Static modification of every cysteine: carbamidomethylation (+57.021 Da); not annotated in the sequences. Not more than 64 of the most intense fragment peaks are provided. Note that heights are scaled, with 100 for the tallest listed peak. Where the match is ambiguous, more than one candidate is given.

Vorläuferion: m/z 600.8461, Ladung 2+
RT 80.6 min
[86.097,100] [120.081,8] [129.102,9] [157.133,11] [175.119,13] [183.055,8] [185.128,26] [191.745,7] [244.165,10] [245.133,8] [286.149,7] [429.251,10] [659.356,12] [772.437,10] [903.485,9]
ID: LALMLMVGQPK (99%)
PTMs: none
Theoretical neutral mass: 1199.6770 Da
Error: +0.5 ppm
Bonds covered: 6 of 10
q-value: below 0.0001
Observed mass: 1199.678 Da
Residues the ladder does not order: L1-A2, M6-V7, G8-Q9, P10-K11
Assigned peaks: 86.10 = imm(L/I); 129.10 = y1-H2O+; 157.13 = a2+; 185.13 = b2+; 244.17 = y2+; 245.13 = internal LM; 429.25 = b4+; 659.36 = y6+; 772.44 = b7+; 903.49 = y8+

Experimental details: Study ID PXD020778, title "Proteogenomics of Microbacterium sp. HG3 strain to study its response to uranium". The biological material was derived from Microbacterium sp. Enzymatic digestion was performed using trypsin. The instrument was Q Exactive HF.